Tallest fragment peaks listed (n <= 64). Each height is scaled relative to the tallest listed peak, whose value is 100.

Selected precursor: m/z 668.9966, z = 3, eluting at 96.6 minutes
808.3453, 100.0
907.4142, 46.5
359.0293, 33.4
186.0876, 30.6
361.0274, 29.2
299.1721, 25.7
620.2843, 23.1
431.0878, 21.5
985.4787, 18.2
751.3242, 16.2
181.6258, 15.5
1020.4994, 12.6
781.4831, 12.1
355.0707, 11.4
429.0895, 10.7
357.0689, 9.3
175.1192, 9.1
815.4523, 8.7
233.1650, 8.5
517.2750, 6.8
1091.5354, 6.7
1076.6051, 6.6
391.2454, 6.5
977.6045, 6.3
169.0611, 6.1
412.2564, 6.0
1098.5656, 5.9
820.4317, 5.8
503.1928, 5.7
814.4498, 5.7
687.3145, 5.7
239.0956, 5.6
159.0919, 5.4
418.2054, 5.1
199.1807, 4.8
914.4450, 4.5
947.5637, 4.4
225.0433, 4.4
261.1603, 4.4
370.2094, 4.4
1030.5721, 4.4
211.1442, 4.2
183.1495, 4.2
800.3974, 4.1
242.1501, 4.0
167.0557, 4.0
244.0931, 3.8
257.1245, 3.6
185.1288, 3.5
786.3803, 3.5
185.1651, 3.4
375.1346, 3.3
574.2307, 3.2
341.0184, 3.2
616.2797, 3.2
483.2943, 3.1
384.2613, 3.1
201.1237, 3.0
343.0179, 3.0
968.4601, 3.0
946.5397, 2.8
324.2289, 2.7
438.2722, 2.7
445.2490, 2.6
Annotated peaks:
175.12  y1 +R
418.21  y3 +NE
517.28  y4 +V
620.28  y5 +C
751.32  y6 +M
808.35  y7 +G
907.41  y8 +V
1020.50  y9 +L
1091.54  y10 +A
186.09  b2 +GQ
299.17  b3 +L
412.26  b4 +I
483.29  b5 +A
786.38  b8 +GMD
914.45  b9 +Q
985.48  b10 +A
1098.57  b11 +L
169.06  b2-NH3
968.46  b10-NH3
384.26  a4
185.13  int. IA
242.15  int. QL
244.09  int. DQ
375.13  int. MDQ
Possible peptides:
1. GQLIAGMDQALVGMCVNER: 99%
PTMs: none; Mass error: +4.4 ppm; Explained intensity: 55%; Protein match: peptidylprolyl isomerase (Fkbp9, G3HMQ0); Residues the ladder does not order: G1-Q2, G6-D8, N17-E18

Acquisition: Species: Cricetulus griseus. The sample: strain: CHO-K1GS (non-antibody producing); material: cell pellet; medium: CD FortiCHO with 4 mM L-glutamine; treatment: cycloheximide before harvest; dose: 100 µg/ml for 5 min; time: 96 h (exponential phase). The peptides come from proteins digested with trypsin. How were the spectra acquired? On Orbitrap Eclipse, using HCD.